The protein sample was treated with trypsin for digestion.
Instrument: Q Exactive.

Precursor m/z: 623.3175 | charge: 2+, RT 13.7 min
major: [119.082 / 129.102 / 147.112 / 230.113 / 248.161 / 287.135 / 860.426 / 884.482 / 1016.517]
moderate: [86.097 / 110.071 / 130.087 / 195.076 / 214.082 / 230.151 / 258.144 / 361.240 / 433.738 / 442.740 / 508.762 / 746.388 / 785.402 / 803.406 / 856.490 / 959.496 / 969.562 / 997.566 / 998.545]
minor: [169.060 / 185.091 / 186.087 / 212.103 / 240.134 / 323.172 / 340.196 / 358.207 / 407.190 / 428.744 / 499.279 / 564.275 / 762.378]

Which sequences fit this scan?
{"TQGVGGPNKMEK": "firm, 99%"}

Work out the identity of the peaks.
m/z 129.102: y1-18
m/z 130.087: y1-17
m/z 147.112: y1
m/z 186.087: internal-QG
m/z 212.103: b2-18
m/z 230.113: b2
m/z 258.144: y2-18
m/z 287.135: b3
m/z 340.196: internal-PNK
m/z 407.190: y3
m/z 508.762: y10(2+)
m/z 564.275: y11-17(2+)
m/z 746.388: y6
m/z 785.402: y7-18
m/z 803.406: y7
m/z 860.426: y8
m/z 959.496: y9
m/z 1016.517: y10

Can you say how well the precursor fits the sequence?
m/z (calc) = 623.3164; error = +1.7 ppm.

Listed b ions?
b2 and b3.

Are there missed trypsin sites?
It contains 1, located after K9.